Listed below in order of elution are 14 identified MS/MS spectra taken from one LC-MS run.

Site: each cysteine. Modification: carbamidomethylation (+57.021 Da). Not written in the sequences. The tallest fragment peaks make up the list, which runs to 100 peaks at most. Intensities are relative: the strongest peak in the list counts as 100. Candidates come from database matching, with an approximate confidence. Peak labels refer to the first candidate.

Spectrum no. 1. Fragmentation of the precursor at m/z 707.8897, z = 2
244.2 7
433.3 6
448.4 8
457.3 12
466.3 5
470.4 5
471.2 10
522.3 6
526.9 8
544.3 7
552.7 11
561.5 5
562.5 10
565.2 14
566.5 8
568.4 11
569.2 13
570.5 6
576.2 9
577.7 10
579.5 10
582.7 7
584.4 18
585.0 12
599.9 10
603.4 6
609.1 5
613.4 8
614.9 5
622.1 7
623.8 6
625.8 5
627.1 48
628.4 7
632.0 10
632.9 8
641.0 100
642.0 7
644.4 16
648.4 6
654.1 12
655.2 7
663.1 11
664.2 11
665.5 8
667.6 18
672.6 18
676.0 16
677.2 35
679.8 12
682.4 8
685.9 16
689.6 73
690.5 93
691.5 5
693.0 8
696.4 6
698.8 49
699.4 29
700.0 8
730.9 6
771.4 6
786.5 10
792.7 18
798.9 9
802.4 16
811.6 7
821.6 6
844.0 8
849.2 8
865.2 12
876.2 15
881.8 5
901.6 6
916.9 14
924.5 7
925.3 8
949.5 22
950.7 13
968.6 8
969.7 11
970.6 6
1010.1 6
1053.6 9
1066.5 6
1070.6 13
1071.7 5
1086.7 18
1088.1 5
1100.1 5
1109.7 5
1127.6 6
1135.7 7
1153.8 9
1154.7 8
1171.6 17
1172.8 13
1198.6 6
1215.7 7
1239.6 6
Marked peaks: 244.2: y(2), 802.4: y(7), 949.5: y(8), 1086.7: y(9), 1215.7: y(10), 672.6: y(11)++, 466.3: b(4), 613.4: b(5), 1070.6: b(9), 1171.6: b(10), 1198.6: y(10)-NH3, 1053.6: b(9)-NH3, 698.8: parent-H2O++, 1071.7: b(9) isotope
Putative IDs:
  AKEHFKEVTTPK, 0.99

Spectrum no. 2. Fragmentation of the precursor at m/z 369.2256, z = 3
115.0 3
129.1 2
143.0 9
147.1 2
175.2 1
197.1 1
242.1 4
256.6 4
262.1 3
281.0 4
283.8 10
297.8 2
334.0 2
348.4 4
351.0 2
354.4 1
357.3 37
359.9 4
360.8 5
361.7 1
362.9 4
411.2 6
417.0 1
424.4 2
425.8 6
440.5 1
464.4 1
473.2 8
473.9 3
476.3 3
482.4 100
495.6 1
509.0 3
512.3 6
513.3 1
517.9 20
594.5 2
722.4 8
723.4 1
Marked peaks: 411.2: y(3), 512.3: y(4), 722.4: y(6), 425.8: y(7)++, 482.4: y(8)++, 517.9: y(9)++, 143.0: b(2), 594.5: b(6), 297.8: b(6)++, 348.4: b(7)++, 473.2: y(8)-H2O++, 509.0: y(9)-H2O++, 115.0: a(2), 513.3: y(4) isotope, 723.4: y(6) isotope
Putative IDs:
  AAIKPITTYK, 0.99

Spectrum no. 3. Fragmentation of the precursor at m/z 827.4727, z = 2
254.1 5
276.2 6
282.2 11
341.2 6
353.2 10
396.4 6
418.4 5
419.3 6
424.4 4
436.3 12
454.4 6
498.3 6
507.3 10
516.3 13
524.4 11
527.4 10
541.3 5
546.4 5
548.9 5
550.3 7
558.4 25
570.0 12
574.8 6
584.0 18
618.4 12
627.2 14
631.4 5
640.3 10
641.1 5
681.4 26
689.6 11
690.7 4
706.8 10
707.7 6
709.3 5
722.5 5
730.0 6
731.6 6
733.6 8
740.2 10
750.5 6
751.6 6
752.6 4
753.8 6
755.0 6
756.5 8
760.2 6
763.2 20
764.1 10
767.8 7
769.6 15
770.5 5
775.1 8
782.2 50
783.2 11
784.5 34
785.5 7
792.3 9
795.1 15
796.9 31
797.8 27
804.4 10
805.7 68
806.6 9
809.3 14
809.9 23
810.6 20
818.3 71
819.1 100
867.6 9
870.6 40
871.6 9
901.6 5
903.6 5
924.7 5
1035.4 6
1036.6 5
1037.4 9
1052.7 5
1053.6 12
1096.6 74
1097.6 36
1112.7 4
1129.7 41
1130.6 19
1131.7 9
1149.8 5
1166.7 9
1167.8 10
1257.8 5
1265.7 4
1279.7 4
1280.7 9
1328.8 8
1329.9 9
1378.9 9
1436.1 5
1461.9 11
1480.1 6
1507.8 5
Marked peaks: 276.2: y(2), 769.6: y(7), 870.6: y(8), 436.3: y(8)++, 1096.6: y(10), 548.9: y(10)++, 706.8: y(12)++, 558.4: b(4), 784.5: b(6), 1053.6: b(9), 527.4: b(9)++, 1166.7: b(10), 584.0: b(10)++, 1279.7: b(11), 1378.9: b(12), 751.6: y(7)-H2O, 1507.8: y(13)-H2O, 541.3: b(4)-NH3, 1149.8: b(10)-NH3, 1461.9: b(13)-H2O, 756.5: a(6), 818.3: parent-H2O++, 770.5: y(7) isotope, 785.5: b(6) isotope, 871.6: y(8) isotope, 1097.6: y(10) isotope
Putative IDs:
  KLCRPETPAIIVTR, 0.90

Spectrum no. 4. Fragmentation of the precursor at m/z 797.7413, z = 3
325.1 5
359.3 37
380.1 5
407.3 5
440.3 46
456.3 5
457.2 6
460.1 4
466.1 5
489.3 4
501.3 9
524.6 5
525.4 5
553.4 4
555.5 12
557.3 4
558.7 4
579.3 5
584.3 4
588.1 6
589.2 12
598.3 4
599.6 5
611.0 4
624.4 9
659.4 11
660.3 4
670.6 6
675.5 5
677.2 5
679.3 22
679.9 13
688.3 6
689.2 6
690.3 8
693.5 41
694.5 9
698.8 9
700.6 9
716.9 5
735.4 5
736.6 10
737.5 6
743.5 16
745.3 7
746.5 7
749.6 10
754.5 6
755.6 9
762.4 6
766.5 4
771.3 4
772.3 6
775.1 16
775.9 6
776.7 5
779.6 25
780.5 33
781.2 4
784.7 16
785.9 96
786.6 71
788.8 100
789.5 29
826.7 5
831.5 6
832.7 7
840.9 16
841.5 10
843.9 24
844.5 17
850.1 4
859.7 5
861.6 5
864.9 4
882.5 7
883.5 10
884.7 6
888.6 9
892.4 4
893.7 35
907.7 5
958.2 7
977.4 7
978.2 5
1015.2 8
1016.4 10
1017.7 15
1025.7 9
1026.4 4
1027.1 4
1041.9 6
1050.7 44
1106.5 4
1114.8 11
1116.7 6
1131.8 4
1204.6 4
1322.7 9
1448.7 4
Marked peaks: 693.5: y(6), 977.4: y(9), 611.0: y(11)++, 679.3: y(12)++, 736.6: y(13)++, 843.9: y(15)++, 893.7: y(16)++, 1015.2: y(18)++, 1050.7: y(19)++, 850.1: b(15)++, 589.2: b(5)-NH3, 688.3: b(6)-NH3, 1016.4: b(9)-H2O, 698.8: b(12)-H2O++, 840.9: b(15)-H2O++, 789.5: y(7)-NH3 or b(7)-NH3, 694.5: y(6) isotope
Putative IDs:
  QYANEVTLDHNENGIPHALKK, 0.99

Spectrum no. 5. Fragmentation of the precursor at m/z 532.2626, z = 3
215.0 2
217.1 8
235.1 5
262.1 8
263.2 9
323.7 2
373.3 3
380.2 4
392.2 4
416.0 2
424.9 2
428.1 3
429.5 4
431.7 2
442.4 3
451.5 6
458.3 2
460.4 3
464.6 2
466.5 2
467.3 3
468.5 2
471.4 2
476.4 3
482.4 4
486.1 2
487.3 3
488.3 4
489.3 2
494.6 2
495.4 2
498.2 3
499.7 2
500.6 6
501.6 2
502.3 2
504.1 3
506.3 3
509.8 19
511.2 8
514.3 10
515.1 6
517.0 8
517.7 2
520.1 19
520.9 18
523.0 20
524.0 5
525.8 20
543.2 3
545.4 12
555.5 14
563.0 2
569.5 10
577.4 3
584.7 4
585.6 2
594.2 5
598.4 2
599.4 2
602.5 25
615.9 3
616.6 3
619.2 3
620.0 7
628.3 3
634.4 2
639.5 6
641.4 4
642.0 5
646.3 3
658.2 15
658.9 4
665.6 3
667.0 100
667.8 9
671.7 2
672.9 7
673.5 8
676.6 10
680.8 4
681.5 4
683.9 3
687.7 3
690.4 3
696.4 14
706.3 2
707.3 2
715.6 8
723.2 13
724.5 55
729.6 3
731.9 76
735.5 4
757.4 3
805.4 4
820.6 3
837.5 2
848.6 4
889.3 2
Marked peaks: 525.8: y(10)++, 569.5: y(11)++, 545.4: b(5), 658.2: b(6), 805.4: b(7), 696.4: b(13)++, 731.9: b(14)++
Putative IDs:
  SKLESLFKDDNGGAN, 0.99

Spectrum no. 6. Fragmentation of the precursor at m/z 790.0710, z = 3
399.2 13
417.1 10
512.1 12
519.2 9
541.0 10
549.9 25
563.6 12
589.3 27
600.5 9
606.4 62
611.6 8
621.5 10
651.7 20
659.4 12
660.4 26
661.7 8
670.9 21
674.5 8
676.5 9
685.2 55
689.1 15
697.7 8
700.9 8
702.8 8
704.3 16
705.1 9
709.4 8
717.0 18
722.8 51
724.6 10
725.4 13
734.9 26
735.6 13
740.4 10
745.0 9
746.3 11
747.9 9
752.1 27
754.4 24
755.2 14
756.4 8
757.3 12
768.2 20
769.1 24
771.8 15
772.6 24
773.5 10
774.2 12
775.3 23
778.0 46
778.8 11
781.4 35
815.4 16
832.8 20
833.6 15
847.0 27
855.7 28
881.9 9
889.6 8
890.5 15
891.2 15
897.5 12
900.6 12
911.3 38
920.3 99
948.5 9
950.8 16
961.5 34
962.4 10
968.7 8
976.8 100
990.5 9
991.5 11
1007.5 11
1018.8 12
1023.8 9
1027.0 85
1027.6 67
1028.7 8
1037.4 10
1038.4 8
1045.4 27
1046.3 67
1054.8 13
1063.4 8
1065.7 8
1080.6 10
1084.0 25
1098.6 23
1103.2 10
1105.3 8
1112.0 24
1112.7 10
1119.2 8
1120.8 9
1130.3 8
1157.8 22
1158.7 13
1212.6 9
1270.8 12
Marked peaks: 589.3: y(5), 961.5: y(8), 1098.6: y(9), 606.4: y(10)++, 670.9: y(11)++, 734.9: y(12)++, 855.7: y(14)++, 920.3: y(15)++, 976.8: y(16)++, 1027.0: y(17)++, 685.2: y(17)+++, 722.8: y(18)+++, 417.1: b(4), 659.4: b(6), 900.6: b(8), 1270.8: b(11), 769.1: b(13)++, 890.5: b(15)++, 990.5: b(17)++, 1054.8: b(18)++, 704.3: y(6) or b(12)++, 962.4: y(8) isotope
Putative IDs:
  DSLTLEQIKELHEQDSLQNK, 0.99

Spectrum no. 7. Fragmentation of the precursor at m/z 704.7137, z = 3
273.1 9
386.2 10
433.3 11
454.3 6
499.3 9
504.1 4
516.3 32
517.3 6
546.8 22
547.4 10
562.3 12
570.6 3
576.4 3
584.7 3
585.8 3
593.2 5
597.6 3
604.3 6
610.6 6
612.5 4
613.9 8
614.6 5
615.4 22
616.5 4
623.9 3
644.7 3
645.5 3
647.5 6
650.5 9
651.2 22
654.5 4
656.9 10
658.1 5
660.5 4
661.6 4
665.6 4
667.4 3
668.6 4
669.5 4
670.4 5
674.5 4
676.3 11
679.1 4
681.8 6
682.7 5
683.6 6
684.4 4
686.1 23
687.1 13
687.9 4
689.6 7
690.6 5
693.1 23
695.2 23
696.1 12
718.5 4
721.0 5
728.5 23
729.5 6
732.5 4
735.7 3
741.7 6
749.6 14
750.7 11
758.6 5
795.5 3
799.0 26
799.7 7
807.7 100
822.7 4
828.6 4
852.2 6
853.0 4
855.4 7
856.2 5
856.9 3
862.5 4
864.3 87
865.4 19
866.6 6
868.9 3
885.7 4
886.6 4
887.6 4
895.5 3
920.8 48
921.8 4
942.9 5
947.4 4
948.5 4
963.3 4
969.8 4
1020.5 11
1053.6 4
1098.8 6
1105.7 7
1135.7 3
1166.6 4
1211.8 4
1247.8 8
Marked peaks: 516.3: y(4), 615.4: y(5), 728.5: y(6), 433.3: y(7)++, 546.8: y(9)++, 604.3: y(10)++, 686.1: y(11)++, 807.7: y(13)++, 864.3: y(14)++, 920.8: y(15)++, 656.9: y(16)+++, 273.1: b(3), 386.2: b(4), 499.3: b(5), 1020.5: b(9), 693.1: b(12)++, 749.6: b(13)++, 517.3: y(4) isotope, 616.5: y(5) isotope, 729.5: y(6) isotope
Putative IDs:
  SGQLINEYDKVHLVPMLR, 0.99

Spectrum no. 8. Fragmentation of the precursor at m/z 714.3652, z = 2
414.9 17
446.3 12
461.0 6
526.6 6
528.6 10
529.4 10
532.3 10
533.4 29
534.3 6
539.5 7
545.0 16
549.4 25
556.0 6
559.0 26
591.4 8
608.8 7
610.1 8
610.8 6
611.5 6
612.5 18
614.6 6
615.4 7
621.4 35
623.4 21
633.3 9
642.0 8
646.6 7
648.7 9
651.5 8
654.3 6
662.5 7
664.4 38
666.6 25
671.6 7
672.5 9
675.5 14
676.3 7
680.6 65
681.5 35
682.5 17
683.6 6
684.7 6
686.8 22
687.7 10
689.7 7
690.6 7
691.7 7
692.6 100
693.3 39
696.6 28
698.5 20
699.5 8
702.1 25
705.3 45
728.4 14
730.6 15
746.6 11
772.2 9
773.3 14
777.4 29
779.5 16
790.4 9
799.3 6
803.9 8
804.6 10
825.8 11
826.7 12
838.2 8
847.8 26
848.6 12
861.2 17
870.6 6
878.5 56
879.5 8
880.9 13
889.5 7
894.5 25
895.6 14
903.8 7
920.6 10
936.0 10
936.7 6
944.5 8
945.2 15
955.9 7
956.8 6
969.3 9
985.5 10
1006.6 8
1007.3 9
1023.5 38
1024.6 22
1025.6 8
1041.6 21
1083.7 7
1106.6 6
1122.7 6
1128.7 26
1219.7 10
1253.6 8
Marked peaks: 549.4: y(4), 664.4: y(5), 777.4: y(6), 878.5: y(7), 1041.6: y(8), 1128.7: y(9), 621.4: y(10)++, 651.5: b(6), 1106.6: b(10), 1253.6: b(11), 532.3: b(5)-H2O or y(4)-NH3, 705.3: parent-H2O++
Putative IDs:
  SVLSYTLDNIM[Oxidation]R, 0.99

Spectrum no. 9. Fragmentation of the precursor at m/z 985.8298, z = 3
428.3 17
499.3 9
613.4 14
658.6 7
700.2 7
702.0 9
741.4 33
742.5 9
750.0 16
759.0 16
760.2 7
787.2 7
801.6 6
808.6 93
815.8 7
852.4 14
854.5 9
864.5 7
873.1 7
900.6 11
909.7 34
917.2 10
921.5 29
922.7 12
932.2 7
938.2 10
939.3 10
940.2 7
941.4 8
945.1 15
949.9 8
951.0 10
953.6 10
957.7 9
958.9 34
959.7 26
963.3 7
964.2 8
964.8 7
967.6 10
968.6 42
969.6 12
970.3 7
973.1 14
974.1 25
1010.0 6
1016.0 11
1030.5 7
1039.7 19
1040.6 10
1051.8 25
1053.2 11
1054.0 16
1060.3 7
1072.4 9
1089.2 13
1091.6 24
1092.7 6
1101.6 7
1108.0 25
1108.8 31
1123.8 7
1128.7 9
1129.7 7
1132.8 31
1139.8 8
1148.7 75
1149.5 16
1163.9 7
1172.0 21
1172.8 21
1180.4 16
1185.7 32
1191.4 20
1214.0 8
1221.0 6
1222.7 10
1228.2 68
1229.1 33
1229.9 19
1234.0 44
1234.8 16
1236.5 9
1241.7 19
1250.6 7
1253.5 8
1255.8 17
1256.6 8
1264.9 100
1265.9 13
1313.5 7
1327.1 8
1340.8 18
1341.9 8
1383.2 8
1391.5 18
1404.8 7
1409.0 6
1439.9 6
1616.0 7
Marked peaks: 428.3: y(4), 499.3: y(5), 613.4: y(6), 741.4: y(7), 854.5: y(8), 968.6: y(9), 1039.7: y(10), 1253.5: y(12), 1340.8: y(13), 1439.9: y(14), 1404.8: y(27)++, 759.0: b(14)++, 1616.0: b(15), 808.6: b(15)++, 909.7: b(17)++, 958.9: b(18)++, 1051.8: b(20)++, 1172.0: b(22)++, 1264.9: b(24)++, 1313.5: b(25)++, 1391.5: b(27)++, 1185.7: b(11)-H2O, 750.0: b(14)-H2O++, 900.6: b(17)-H2O++, 1255.8: b(24)-H2O++, 801.6: a(7), 1108.0: b(21)++ or y(22)++, 969.6: y(9) isotope, 1040.6: y(10) isotope
Putative IDs:
  FRDSVHSGMDALTVVSDVANIQNAPGVR, 0.99

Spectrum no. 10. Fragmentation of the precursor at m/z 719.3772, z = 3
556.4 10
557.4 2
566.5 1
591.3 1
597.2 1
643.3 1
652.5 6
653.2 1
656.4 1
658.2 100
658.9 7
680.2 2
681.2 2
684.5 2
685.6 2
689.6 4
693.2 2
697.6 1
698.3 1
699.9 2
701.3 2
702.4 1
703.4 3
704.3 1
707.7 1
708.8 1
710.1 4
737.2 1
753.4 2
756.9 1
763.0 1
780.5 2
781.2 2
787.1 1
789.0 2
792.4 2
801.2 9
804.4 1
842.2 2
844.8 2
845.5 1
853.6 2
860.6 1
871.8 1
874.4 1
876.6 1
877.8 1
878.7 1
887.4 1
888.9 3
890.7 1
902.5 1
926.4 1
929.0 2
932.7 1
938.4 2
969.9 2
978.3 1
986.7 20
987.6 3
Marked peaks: 556.4: y(5), 703.4: y(6), 986.7: y(17)++, 658.2: y(17)+++, 684.5: b(6), 801.2: b(14)++, 557.4: y(5) isotope, 704.3: y(6) isotope
Putative IDs:
  ALPWESIIDKEGNFPVQGR, 0.99

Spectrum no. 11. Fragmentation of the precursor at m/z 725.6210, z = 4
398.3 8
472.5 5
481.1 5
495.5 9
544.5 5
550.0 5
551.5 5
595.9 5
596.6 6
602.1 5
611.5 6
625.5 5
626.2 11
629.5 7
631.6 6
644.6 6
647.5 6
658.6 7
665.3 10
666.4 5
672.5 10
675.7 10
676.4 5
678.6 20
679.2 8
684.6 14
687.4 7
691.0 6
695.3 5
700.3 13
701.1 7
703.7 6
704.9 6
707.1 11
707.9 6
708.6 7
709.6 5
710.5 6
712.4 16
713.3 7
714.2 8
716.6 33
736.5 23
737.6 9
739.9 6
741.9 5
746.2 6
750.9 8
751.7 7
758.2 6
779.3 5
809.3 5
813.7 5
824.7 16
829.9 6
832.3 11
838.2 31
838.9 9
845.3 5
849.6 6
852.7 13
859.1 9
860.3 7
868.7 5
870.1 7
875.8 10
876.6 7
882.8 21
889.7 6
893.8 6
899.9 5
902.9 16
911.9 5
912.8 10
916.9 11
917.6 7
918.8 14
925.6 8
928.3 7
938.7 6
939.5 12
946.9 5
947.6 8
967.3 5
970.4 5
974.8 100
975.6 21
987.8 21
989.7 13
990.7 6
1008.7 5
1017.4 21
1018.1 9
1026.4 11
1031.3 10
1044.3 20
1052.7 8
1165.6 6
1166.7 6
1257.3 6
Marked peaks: 551.5: y(4), 665.3: y(5), 736.5: y(6), 1165.6: y(11), 824.7: b(14)++, 1026.4: b(19)++, 684.6: b(19)+++, 838.2: b(23)+++, 918.8: b(25)+++, 925.6: b(8)-H2O, 859.1: b(15)-H2O++, 700.3: y(13)++ or b(12)++, 666.4: y(5) isotope, 737.6: y(6) isotope, 1166.7: y(11) isotope
Putative IDs:
  HVLVIFPHPDDETFSSAGTLANYIQK, 0.99

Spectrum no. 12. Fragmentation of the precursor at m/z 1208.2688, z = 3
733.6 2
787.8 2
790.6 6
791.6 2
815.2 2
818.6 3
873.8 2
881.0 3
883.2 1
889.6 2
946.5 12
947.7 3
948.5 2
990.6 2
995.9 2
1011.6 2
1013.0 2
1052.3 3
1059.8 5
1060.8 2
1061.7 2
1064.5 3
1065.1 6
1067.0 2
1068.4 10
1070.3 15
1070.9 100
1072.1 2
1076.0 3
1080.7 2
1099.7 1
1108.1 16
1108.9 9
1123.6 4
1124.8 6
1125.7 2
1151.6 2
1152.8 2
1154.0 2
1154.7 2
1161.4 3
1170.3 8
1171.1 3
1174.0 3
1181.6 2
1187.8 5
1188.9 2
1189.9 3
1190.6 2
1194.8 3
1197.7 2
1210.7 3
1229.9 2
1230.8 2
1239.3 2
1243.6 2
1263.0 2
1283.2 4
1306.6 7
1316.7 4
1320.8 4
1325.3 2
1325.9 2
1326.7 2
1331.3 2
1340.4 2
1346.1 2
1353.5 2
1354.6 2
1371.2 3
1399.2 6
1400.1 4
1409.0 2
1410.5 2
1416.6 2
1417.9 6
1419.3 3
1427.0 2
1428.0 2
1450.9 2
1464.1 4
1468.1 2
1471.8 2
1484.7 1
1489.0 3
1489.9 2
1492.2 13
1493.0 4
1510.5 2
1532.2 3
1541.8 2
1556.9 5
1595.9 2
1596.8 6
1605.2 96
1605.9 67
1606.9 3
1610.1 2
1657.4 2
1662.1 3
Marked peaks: 790.6: y(7), 946.5: y(9), 1187.8: y(12), 1316.7: y(13), 1417.9: y(14), 818.6: y(16)++, 1124.8: y(21)++, 1263.0: y(23)++, 1492.2: y(28)++, 1605.2: y(30)++, 1070.3: y(30)+++, 1108.1: y(31)+++, 1068.4: y(20)++ or b(18)++, 791.6: y(7) isotope, 947.7: y(9) isotope, 1188.9: y(12) isotope
Putative IDs:
  DWIPEGEGQSLYIRPFVFATEGALGVGASHQYK, 0.99

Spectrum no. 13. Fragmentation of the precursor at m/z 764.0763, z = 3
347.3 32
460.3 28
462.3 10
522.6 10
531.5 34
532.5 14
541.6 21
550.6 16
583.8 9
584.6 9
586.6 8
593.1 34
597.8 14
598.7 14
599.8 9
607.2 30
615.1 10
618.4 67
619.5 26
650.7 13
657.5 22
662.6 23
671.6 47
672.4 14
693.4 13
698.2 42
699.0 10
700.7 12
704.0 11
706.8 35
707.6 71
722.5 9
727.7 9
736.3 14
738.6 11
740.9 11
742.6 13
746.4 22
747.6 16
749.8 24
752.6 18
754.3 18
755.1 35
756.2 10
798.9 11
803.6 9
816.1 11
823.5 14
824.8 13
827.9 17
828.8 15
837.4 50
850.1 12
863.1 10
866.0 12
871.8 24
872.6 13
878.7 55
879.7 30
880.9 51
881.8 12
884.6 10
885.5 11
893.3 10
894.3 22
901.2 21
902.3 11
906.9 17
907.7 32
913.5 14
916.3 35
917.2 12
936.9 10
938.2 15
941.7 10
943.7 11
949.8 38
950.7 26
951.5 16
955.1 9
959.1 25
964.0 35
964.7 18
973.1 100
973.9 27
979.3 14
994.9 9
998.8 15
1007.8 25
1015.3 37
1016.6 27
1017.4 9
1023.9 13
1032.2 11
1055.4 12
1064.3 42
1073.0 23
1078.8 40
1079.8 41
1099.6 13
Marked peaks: 347.3: y(3), 460.3: y(4), 531.5: y(5), 618.4: y(6), 878.7: y(8), 1078.8: y(10), 704.0: y(14)++, 884.6: b(9), 1099.6: b(12), 550.6: b(12)++, 607.2: b(13)++, 671.6: b(14)++, 706.8: b(15)++, 837.4: b(17)++, 916.3: b(19)++, 1073.0: b(22)++, 949.8: y(9) or y(19)++, 532.5: y(5) isotope, 619.5: y(6) isotope, 879.7: y(8) isotope
Putative IDs:
  SM[Oxidation]TGHLLGATGGIEAIFSALSIK, 0.99

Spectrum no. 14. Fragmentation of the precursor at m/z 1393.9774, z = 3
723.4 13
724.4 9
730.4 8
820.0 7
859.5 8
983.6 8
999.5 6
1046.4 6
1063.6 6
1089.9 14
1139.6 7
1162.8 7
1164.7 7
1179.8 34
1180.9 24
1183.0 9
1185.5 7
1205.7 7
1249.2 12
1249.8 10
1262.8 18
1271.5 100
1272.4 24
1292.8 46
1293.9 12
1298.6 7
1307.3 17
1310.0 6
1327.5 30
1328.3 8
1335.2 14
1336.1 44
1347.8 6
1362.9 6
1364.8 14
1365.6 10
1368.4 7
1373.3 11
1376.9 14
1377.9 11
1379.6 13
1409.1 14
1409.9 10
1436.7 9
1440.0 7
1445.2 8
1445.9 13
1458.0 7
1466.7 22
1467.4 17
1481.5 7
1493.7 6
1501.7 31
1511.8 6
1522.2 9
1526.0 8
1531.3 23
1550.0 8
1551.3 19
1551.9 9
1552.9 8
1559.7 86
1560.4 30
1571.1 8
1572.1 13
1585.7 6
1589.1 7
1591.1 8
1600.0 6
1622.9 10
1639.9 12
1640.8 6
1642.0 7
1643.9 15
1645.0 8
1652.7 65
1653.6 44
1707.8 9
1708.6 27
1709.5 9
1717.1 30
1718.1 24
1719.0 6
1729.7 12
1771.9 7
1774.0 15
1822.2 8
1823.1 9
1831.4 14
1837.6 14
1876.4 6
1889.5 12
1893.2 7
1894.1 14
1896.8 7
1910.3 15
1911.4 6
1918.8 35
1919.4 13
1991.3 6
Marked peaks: 723.4: y(6), 983.6: y(8), 1179.8: y(10), 1292.8: y(11), 1707.8: y(14), 1089.9: y(19)++, 1271.5: y(22)++, 1335.2: y(24)++, 1409.1: y(25)++, 1466.7: y(26)++, 1559.7: y(28)++, 1652.7: y(29)++, 1717.1: y(30)++, 1327.5: y(35)+++, 1063.6: b(9), 1511.8: b(13), 1729.7: b(31)++, 1918.8: b(34)++, 730.4: b(7)-H2O, 1493.7: b(13)-H2O, 1180.9: y(10) isotope, 1293.9: y(11) isotope
Putative IDs:
  AEGFDDIEWGEDFGAPHETAIANHYDLPVFITNYPTK, 0.99

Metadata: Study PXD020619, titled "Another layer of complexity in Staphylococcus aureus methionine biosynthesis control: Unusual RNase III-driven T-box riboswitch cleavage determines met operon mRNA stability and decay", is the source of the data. The sample material stems from Staphylococcus aureus subsp. aureus str. Newman. Experimental condition: strain: Newman; material: cells; medium: chemically defined medium without methionine; treatment: methionine addition after methionine deprivation; dose: 10 mM methionine; time: 60 min after methionine addition; method: Orbitrap Elite, label-free. The protease used was trypsin. The fragmentation method was CID. Expect fragment mass errors of up to 0.5 m/z.